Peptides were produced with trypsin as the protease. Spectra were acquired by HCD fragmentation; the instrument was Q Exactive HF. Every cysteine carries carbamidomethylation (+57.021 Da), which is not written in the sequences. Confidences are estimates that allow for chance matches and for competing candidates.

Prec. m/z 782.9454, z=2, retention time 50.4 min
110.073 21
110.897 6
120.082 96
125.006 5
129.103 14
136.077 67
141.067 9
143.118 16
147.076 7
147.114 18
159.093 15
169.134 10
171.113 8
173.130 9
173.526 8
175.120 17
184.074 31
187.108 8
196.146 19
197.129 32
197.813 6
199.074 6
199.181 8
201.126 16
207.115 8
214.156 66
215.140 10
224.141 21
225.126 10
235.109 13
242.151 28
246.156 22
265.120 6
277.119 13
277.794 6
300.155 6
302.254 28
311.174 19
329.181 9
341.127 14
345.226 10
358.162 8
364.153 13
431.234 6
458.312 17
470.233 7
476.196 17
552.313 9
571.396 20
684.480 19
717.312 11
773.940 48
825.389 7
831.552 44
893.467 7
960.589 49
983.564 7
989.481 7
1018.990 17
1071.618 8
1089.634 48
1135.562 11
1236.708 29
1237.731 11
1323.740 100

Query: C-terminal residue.
R, arginine.

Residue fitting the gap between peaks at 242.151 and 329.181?
Delta = 87.030; match: serine (S) (residue mass 87.032).

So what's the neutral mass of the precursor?
M = (m/z − 1.00728) × 2 = 1563.876 Da.

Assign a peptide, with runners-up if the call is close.
QLSFEEFIILVAR
Probability: 0.99

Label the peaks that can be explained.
[(1323.740, "y(11)"), (120.082, "immonium F"), (214.156, "a(2)"), (960.589, "y(8)"), (1089.634, "y(9)"), (773.940, "precursor-H2O^2+"), (831.552, "y(7)"), (1236.708, "y(10)"), (242.151, "b(2)"), (246.156, "y(2)"), (224.141, "b(2)-H2O"), (571.396, "y(5)"), (311.174, "b(3)-H2O"), (684.480, "y(6)"), (175.120, "y(1)"), (458.312, "y(4)"), (201.126, "internal LS"), (143.118, "internal VA-CO"), (235.109, "internal SF"), (277.119, "internal FE"), (364.153, "internal SFE"), (717.312, "b(6)-NH3"), (225.126, "b(2)-NH3"), (345.226, "y(3)"), (173.130, "internal LS-CO"), (329.181, "b(3)"), (1071.618, "y(9)-H2O"), (171.113, "internal VA"), (207.115, "internal SF-CO")]

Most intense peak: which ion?
The signal at m/z 1323.740 corresponds to y(11), namely the last 11 residues (SFEEFIILVAR), charge 1+.

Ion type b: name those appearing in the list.
b2 and b3.

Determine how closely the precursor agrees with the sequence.
From the calculated m/z, 782.9403, an error of +6.5 ppm follows.

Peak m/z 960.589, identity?
At m/z 960.589 the ion is y(8), which denotes the last 8 residues (EFIILVAR), charge 1+.